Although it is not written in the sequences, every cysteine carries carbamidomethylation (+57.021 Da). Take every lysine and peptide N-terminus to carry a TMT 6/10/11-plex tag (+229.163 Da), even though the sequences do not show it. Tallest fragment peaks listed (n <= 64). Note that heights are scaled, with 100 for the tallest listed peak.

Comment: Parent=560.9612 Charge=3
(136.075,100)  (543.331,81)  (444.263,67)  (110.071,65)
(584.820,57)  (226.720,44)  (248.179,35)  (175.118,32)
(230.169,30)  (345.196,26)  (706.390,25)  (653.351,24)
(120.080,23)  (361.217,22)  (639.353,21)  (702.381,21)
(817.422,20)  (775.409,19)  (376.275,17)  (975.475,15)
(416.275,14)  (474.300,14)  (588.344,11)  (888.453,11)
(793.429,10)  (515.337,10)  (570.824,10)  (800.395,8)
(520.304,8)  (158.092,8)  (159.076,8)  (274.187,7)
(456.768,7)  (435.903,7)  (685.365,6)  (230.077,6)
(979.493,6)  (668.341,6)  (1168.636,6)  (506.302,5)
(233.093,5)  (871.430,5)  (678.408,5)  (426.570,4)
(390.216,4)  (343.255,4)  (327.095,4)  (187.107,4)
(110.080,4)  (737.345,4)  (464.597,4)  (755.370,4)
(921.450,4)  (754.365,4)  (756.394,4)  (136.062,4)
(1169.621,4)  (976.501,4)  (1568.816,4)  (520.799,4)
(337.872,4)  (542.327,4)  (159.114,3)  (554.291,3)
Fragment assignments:
| m/z | ion |
|---|---|
| 175.118 | y1 +R |
| 274.187 | y2 +V |
| 361.217 | y3 +S |
| 474.300 | y4 +L |
| 588.344 | y5 +N |
| 702.381 | y6 +N |
| 817.422 | y7 +D |
| 888.453 | y8 +A |
| 975.475 | y9 +S |
| 345.196 | b1 +D |
| 444.263 | b2 +V |
| 543.331 | b3 +V |
| 706.390 | b4 +Y |
| 793.429 | b5 +S |
| 979.493 | b7 +AD |
| 158.092 | y1-17 |
| 685.365 | y6-17 |
| 800.395 | y7-17 |
| 871.430 | y8-17 |
| 775.409 | b5-18 |
| 416.275 | a2 |
| 515.337 | a3 |
| 678.408 | a4 |
| 159.076 | internal SA |
| 159.114 | internal SV-28 |
| 187.107 | internal SV |
| 230.077 | internal DN |
| 136.075 | immonium Y |
| 230.169 | whole tag |
Candidate: DVVYSADNNLSVR, probability 0.99
Modifications: only the fixed ones
Elemental formula: C69[13C]4H118N19[15N]O25
Calculated mass: 1679.8682 Da
Error: -3.8 ppm
Bonds covered: 12 of 12
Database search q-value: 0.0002
Residues whose order the peaks leave open: none

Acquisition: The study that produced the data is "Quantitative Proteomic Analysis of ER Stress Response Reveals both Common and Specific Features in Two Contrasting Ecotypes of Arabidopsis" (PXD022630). Source species: Arabidopsis thaliana. Sample conditions: material: whole seedlings. Enzyme used for proteolysis: trypsin. Instrument and fragmentation method: Q Exactive, HCD.